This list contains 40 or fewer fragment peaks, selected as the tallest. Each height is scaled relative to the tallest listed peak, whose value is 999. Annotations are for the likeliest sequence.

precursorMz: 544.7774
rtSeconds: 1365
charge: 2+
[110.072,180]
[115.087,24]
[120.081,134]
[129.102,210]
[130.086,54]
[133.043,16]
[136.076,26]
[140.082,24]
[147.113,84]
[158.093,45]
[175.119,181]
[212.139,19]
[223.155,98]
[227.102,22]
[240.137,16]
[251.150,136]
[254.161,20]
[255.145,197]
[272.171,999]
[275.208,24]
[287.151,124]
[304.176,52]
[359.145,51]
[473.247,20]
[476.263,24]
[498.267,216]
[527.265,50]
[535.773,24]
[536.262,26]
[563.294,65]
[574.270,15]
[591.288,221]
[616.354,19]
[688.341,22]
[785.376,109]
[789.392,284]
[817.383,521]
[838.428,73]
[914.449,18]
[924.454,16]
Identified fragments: y1 +R (175.119) | y2 +P (272.171) | y4 +PE (498.267) | y7 +GTE (785.376) | b2 +FR (304.176) | b5 +GTE (591.288) | b6 +P (688.341) | b7 +E (817.383) | y1-NH3 (158.093) | y2-H2O (254.161) | y2-NH3 (255.145) | y8-NH3 (924.454) | b2-NH3 (287.151) | a5 (563.294) | a7 (789.392) | p-H2O^2 (535.773) | p-NH3^2 (536.262) | int EP (227.102) | imm. F (120.081)
Peptide: FRGTEPEPR (prob. 99%)
Calculated monoisotopic mass: 1087.5411 Da
Error: -0.7 ppm
Protein match: 3-mercaptopyruvate sulfurtransferase (MPST, P25325)
Measured neutral mass: 1087.540 Da

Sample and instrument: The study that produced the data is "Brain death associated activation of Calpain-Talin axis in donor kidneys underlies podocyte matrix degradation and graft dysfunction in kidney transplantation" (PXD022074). Sampled organism(s): Homo sapiens. Proteins were subjected to digestion with trypsin. Spectra were acquired on Q Exactive HF.